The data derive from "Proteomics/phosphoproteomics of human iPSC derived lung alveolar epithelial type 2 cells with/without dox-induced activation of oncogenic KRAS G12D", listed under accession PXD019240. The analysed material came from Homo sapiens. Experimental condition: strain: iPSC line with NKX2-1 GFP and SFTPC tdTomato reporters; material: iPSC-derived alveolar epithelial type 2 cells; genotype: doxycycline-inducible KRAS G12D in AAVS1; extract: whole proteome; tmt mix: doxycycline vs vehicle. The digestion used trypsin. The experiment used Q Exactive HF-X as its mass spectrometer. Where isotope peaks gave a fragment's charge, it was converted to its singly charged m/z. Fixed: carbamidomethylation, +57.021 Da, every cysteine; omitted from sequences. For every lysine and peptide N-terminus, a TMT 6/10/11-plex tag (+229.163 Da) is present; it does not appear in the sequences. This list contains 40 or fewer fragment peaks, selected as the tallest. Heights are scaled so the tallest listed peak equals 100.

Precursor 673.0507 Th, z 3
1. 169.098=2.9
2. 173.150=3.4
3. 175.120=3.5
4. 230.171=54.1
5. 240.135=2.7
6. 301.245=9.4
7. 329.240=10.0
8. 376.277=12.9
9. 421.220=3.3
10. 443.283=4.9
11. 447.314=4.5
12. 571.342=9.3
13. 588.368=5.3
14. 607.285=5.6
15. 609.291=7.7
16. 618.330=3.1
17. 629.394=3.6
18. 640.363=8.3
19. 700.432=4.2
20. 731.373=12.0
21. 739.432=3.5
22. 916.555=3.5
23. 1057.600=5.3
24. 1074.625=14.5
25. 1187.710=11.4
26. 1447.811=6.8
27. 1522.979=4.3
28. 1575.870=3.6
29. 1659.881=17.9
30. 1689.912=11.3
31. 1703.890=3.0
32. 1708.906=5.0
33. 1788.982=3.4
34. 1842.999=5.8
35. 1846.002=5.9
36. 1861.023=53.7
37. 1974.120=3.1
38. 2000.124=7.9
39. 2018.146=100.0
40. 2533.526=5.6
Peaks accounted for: 376.277: y1, 916.555: y6, 1074.625: y8, 1187.710: y9, 329.240: b1, 443.283: b2, 571.342: b3, 731.373: b4, 629.394: y3-NH3, 700.432: y4-NH3, 1057.600: y8-NH3, 301.245: a1, 230.171: cleaved tag
Likeliest peptide: VNQCVIGTAQANRK (prob. 0.99)
Formula: C79[13C]8H151N25[15N]2O25S | Mass error: -0.1 ppm | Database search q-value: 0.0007 | Source protein: Kinesin-like protein KIFC1 (KIFC1, Q9BW19) | Taxon: Homo sapiens